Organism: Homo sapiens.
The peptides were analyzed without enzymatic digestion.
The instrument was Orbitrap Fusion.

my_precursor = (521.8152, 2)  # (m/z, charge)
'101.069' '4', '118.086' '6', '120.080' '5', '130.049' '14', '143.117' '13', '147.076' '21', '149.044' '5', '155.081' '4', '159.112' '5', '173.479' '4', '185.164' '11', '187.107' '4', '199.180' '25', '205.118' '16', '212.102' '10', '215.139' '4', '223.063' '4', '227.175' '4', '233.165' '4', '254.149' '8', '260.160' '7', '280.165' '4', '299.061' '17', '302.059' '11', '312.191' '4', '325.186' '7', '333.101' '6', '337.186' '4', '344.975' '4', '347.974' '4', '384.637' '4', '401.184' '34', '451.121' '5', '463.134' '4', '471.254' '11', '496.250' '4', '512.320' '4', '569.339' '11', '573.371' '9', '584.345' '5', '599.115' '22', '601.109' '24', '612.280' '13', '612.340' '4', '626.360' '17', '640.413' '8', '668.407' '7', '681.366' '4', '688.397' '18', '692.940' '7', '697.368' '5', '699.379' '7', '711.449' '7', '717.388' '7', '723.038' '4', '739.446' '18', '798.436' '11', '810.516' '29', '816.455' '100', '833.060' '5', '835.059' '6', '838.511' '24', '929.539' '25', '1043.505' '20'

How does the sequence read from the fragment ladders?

The neutral mass calculated from the precursor m/z 521.8152 and charge 2+ is 1041.616 Da.

y ladder, read from the C-terminal end, beginning with water plus a proton (19.018):
y1 118.086: +99.068 = V
y2 205.118: +87.032 = S
y? 573.371: +368.253 = a stretch of undetermined residues
y? 688.397: +115.026 = D
y? 816.455: +128.058 = Q
y? 929.539: +113.084 = L/I
MH+ - last y ion: 113.08 = L/I

The b ions, taken from the N-terminus, build up from a proton (1.007):
b2 227.175: +226.168 = maybe L/I + L/I
b? 626.360: +399.185 = a stretch of undetermined residues
b? 739.446: +113.086 = L/I
b? 838.511: +99.065 = V
Gap from the last b ion to MH+ - H2O: 186.10 = a gap that fits S + V (order open)

Across the two ladders, b 626.360 to the complement of y 573.371: 156.10 = R

Record: peptide LLQDRLVSV, matched; mass 1041.618 Da, calculated. The masses do not tell L from I, so that choice is not read from the ladders.

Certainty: almost certain, 99%
Explained peaks:
816.46  y7
810.52  a7
199.18  a2
929.54  y8
838.51  b7
688.40  y6
739.45  b6
626.36  b5
205.12  y2
573.37  y5
711.45  a6
118.09  y1
101.07  immonium Q
187.11  y2-H2O
227.18  b2